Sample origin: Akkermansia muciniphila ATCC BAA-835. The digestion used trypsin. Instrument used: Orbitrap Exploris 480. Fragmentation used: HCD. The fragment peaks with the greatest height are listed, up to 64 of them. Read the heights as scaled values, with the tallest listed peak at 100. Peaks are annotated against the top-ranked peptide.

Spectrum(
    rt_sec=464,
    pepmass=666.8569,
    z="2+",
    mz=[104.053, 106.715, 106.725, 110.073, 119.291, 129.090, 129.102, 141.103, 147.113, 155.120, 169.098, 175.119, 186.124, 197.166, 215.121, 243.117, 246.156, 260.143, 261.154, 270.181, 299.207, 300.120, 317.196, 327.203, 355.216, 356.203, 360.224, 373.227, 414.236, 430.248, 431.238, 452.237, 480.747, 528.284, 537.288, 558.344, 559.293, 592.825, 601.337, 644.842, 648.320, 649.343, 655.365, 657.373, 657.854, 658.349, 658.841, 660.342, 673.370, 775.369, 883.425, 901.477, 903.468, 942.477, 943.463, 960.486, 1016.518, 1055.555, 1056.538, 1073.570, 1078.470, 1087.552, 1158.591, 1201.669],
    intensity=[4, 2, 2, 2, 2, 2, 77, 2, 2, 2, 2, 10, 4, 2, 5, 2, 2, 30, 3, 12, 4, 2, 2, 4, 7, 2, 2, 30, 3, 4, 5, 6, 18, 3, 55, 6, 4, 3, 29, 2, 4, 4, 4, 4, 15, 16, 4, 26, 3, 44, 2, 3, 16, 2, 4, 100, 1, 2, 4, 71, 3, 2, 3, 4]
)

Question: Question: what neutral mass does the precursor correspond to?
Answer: 1331.699 Da, found by subtracting 1.00728 from the m/z and multiplying the difference by 2.

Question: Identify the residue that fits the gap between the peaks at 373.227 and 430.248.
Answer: Between the peaks lies a gap of 57.021, matching glycine (G), for which the residue mass is 57.021.

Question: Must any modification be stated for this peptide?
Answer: No, nothing to report.

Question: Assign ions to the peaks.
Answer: 175.119 [y1 +R], 246.156 [y2 +A], 317.196 [y3 +A], 431.238 [y4 +N], 559.293 [y5 +Q], 660.342 [y6 +T], 775.369 [y7 +D], 903.468 [y8 +K], 452.237 [y8²⁺], 960.486 [y9 +G], 480.747 [y9²⁺], 1073.570 [y10 +I], 537.288 [y10²⁺], 1201.669 [y11 +K], 601.337 [y11²⁺], 260.143 [b2 +MK], 373.227 [b3 +I], 430.248 [b4 +G], 558.344 [b5 +K], 673.370 [b6 +D], 1016.518 [b9 +TQN], 1087.552 [b10 +A], 1158.591 [b11 +A], 942.477 [y9-H2O], 943.463 [y9-NH3], 1055.555 [y10-H2O], 1056.538 [y10-NH3], 528.284 [y10-H2O²⁺], 592.825 [y11-NH3²⁺], 243.117 [b2-NH3], 355.216 [b3-H2O], 356.203 [b3-NH3], 655.365 [b6-H2O], 657.854 [p-H2O²⁺], 658.349 [p-NH3²⁺], 186.124 [int GK], 299.207 [int KIG], 414.236 [int IGKD], 104.053 [imm(M)]

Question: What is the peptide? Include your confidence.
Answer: MKIGKDTQNAAR
Probability: 99%

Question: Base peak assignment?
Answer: m/z: 960.486 | Ion: y9 | Description: the last 9 residues (GKDTQNAAR), charge 1+

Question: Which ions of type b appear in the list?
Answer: b2, b3, b4, b5, b6, b9, b10 and b11.